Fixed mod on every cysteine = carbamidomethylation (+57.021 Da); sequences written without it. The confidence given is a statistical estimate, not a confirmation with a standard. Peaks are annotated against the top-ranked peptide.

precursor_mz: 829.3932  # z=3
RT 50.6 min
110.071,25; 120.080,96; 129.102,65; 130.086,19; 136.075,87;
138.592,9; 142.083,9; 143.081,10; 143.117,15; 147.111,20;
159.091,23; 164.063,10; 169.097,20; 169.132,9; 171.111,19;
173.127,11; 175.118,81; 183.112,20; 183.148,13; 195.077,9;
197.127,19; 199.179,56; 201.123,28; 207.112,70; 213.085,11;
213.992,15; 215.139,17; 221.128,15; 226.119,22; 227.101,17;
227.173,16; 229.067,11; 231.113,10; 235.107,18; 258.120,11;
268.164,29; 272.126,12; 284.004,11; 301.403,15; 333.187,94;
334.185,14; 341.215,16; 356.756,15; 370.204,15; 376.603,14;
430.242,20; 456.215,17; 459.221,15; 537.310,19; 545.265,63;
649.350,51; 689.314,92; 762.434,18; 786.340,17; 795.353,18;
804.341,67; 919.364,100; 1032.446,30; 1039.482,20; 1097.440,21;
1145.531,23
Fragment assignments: 919.364: y9; 120.080: imm F; 333.187: y3; 689.314: y7; 136.075: imm Y; 175.118: y1; 207.112: a2; 804.341: y8; 545.265: y5; 199.179: internal-II-CO; 1032.446: y10; 1145.531: y11; 1097.440: b10-NH3; 171.111: internal-GI; 235.107: b2; 786.340: y8-H2O; 227.173: internal-II; 143.117: internal-GI-CO; 213.085: internal-PD
What it could be:
1. SFSESGINYEIIIIDDGSPDGTR at M+1 (90%)
Mods: none
Theoretical neutral mass: 2484.1656 Da
Matched intensity: 56%
From protein: Dolichol-phosphate mannosyltransferase subunit 1 (DPM1, O60762)
Measured neutral mass: 2485.158 Da (M+1 peak)
Residues whose order the peaks leave open: S1-F2, S3-I12, G17-S18, P19-D20, G21-T22

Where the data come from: The sample was taken from Homo sapiens. Protein digestion was performed with trypsin. Acquired with HCD fragmentation.